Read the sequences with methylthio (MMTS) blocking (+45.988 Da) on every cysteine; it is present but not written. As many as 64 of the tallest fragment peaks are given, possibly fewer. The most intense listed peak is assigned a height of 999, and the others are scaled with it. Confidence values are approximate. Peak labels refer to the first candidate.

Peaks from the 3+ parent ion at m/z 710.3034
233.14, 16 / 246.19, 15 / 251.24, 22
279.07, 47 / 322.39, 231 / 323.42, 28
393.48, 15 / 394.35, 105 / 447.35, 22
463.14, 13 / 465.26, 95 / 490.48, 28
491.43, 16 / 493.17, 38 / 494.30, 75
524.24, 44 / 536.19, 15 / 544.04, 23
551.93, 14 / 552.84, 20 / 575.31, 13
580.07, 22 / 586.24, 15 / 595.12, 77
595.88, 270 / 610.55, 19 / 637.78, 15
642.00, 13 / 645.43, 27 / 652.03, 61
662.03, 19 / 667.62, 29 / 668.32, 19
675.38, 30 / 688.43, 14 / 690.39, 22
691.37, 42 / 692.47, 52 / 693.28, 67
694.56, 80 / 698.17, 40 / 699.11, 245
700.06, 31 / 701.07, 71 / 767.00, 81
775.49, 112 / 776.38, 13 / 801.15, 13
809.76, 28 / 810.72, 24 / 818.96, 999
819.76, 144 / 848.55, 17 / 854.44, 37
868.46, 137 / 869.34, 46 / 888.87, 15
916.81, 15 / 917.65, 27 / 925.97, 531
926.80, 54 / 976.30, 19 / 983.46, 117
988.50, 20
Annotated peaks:
- 279.07: b2+
- 394.35: b3+
- 465.26: a4+
- 493.17: b4+
- 552.84: y10++
- 775.49: y14++
- 818.96: y15++
- 868.46: y16++
- 925.97: y17++
Rank 1: YDDVSQSDDQSANEGKQDK
Conf.: 99%
Modified residues: none
Monoisotopic mass: 2127.8829 Da
Cleavages seen: 5 of 18
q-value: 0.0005
Source protein: Kinesin light chain (BEMITA_LOCUS5163, A0A9P0F1R7)
Residues: 135-153
Order not shown by the fragments: Y1-D2, Q6-D9, Q10-K19

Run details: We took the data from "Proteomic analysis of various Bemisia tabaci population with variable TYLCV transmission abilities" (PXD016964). Species sampled: Bemisia tabaci. Experimental condition: material: whole adult insects; medium: cotton seedlings. The enzyme used for digestion was trypsin. The instrument was LTQ Orbitrap Velos. Fragment m/z values are accurate only to about 0.5.